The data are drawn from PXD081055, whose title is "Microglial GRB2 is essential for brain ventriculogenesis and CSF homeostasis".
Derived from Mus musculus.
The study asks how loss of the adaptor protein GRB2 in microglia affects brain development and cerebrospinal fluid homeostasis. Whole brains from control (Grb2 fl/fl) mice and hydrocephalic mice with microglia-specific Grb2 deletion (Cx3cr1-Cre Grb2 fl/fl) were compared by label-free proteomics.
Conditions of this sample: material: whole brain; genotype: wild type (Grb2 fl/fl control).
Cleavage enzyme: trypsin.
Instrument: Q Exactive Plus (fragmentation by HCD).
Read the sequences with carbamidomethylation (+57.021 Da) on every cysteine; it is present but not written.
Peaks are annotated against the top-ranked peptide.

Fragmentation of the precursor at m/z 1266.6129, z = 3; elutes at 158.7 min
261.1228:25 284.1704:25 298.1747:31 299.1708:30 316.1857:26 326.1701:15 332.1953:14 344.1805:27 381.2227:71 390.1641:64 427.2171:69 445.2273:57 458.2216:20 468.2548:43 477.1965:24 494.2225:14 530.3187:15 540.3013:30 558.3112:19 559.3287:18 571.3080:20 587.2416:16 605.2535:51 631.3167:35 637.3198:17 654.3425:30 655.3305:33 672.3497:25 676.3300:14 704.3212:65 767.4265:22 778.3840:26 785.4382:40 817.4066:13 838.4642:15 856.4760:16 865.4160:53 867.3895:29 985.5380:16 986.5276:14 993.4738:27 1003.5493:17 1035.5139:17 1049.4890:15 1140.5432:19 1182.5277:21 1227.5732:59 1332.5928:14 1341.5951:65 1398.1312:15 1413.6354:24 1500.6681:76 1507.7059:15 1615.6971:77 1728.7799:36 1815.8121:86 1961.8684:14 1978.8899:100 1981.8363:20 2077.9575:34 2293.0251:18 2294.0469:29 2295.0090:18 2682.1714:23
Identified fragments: y(17) = 1978.8899; y(16) = 1815.8121; y(14) = 1615.6971; y(13) = 1500.6681; y(3) = 381.2227; b(4)-18 = 427.2171; y(23)^2+ = 1341.5951; internal-PYESQV = 704.3212; internal-PYE = 390.1641; y(10) = 1227.5732; b(4) = 445.2273; y(7) = 865.4160; internal-PYESQ = 605.2535; y(4) = 468.2548; b(7) = 785.4382; y(15) = 1728.7799; y(5) = 631.3167; y(18) = 2077.9575; b(6)-17 = 655.3305; b(3)-18 = 298.1747; internal-NIA = 299.1708; b(6)-18 = 654.3425; b(5)-18 = 540.3013; y(20) isotope = 2294.0469; internal-LTE = 344.1805; y(8) = 993.4738; b(3) = 316.1857; y(6) = 778.3840; y(2) = 284.1704; b(6) = 672.3497; internal-PY = 261.1228; y(12) = 1413.6354; internal-PYES = 477.1965; y(23) = 2682.1714; b(7)-18 = 767.4265; internal-TEIN = 458.2216; y(9) = 1140.5432; b(5) = 558.3112; y(20) = 2293.0251; b(9) = 1003.5493; b(8) = 856.4760; b(9)-18 = 985.5380; y(24)^2+ = 1398.1312; a(5) = 530.3187; internal-LTE-18 = 326.1701; b(8)-18 = 838.4642; internal-IAF = 332.1953; y(23)-18^2+ = 1332.5928
Likeliest peptide: TLTEINIAFLPYESQVYSLDSADSFQSFYSPHK (almost certain)
Mods: none
Elemental formula: C175H253N39O56
Precursor error: +0.5 ppm
Matched intensity: 86%
Protein's organism: Mus musculus
Precursor neutral mass: 3796.817 Da
Order not fixed by the main ion series: T1-T3, P11-E13, S14-Q15, A22-D23, H32-K33